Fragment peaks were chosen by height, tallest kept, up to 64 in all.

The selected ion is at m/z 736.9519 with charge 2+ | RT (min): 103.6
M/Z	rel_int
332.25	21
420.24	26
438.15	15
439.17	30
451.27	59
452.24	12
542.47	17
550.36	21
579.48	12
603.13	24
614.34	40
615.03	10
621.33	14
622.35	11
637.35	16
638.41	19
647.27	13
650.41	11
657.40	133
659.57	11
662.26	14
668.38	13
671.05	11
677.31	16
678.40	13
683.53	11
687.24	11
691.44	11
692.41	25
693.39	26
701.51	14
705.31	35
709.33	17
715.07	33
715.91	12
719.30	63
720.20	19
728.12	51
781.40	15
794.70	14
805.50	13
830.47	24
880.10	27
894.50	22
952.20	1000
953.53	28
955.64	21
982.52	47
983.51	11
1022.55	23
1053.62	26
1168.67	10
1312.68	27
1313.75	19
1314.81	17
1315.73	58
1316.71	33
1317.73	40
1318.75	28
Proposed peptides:
1. [TMTpro]-DFTILQK[TMTpro], 90%
Modified residues: a TMTpro tag on the N-terminus and a TMTpro tag on K7
Monoisotopic mass: 1471.8896 Da
Cleavages seen: 4 of 6
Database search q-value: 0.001
Protein match: Outer dense fiber protein 2 (ODF2, Q5BJF6)
Organism: Homo sapiens
Measured neutral mass: 1471.889 Da
Ions assigned:
420.24	b1
451.27	y1
452.24	y1 isotope
692.41	y3
728.12	precursor-H2O++
894.50	b5
1022.55	b6
1053.62	y6

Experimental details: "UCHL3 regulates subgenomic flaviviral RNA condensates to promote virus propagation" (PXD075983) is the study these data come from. Origin (species): Homo sapiens. The study asks which host proteins associate with Zika virus subgenomic flaviviral RNA (sfRNA) during infection. HEK293 cells expressing a BoxB-tagged sfRNA or a control RNA motif together with the BASU biotin ligase were infected with Zika virus or mock-infected, and biotinylated proteins were captured on streptavidin and quantified by isobaric-labelled LC-MS/MS. Recorded for this sample: strain: HEK293; material: streptavidin pulldown of cell lysate; extract: biotinylated proteins (BASU proximity labelling, streptavidin enrichment); mixed conditions: ZIKV sfRNA-BoxB or control RNA motif, Zika virus or mock infection. Digestion of the proteins employed trypsin. Acquisition details: instrument Q Exactive HF, fragmentation CID. Low-resolution MS/MS; allow 0.5 m/z on fragment masses.